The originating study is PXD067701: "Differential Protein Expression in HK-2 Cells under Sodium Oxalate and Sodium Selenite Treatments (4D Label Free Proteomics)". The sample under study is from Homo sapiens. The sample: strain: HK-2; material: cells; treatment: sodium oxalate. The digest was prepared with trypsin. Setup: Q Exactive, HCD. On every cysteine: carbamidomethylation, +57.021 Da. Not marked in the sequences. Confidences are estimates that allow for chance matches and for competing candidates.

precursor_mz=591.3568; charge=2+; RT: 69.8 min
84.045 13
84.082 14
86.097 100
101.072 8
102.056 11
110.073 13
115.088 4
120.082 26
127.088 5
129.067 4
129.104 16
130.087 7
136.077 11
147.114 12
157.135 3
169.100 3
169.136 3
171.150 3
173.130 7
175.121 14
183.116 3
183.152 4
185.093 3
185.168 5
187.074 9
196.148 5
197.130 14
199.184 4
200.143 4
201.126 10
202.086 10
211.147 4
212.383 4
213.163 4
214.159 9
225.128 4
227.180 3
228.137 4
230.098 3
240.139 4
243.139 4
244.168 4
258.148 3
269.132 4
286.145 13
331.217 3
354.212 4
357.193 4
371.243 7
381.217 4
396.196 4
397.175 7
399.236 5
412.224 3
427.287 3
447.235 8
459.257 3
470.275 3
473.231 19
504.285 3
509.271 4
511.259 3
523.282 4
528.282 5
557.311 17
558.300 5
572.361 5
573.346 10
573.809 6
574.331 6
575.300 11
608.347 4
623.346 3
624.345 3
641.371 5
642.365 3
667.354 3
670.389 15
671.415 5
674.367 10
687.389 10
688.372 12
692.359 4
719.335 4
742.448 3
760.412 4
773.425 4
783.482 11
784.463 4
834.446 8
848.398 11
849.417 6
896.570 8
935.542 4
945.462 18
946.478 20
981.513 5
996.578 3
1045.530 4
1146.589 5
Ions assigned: 86.097 [imm L/I]; 557.311 [y5]; 175.121 [y1]; 286.145 [b3]; 84.045 [imm E-H2O]; 102.056 [a1]; 783.482 [y7]; 187.074 [b2]; 896.570 [y8]; 371.243 [y3]; 381.217 [b4-H2O]; 258.148 [a3]
Suggested sequence: EGVLLLGEPVR
Confidence: 95%
PTMs: none
Formula: C53H92N14O16
Mass error: +14.8 ppm
Matched intensity: 27%
From protein: Haloacid dehalogenase-like hydrolase domain-containing 5 (HDHD5, Q9BXW7)
Position in protein: 190-200
Observed mass: 1180.699 Da
Order not fixed by the main ion series: E1-G2, G7-E8, P9-V10